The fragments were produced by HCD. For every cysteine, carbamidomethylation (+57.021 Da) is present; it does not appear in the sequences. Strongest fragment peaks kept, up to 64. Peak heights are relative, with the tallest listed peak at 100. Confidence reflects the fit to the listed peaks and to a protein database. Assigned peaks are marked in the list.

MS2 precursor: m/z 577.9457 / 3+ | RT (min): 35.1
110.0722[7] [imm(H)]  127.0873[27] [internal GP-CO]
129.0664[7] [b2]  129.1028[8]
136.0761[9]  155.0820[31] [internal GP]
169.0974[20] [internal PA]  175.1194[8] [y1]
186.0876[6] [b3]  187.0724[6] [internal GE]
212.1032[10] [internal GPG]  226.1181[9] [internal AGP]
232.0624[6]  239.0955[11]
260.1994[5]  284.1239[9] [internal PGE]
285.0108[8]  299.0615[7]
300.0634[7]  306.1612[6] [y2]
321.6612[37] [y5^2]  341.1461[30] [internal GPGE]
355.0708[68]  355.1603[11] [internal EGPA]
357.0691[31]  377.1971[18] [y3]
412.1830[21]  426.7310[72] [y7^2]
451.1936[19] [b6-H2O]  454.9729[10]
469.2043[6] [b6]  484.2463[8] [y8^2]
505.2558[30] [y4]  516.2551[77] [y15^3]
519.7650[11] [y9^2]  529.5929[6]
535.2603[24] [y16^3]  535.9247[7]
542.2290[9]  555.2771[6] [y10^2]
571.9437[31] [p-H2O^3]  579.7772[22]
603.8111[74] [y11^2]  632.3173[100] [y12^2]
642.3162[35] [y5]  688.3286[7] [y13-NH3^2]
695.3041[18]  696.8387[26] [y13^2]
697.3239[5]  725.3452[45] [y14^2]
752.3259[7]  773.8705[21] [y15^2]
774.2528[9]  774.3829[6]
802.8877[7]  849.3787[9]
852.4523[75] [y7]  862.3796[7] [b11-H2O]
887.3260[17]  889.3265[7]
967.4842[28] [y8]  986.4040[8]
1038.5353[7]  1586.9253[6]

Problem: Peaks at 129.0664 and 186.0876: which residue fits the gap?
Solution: For a gap of 57.0212, the match is glycine (G), with residue mass 57.0215.

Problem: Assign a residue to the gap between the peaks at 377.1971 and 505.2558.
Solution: gap=128.0587; residue=glutamine (Q); residue mass=128.0586

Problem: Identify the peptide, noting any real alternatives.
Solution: GAGPGEGPAADPLHQAMR
Match probability: 99%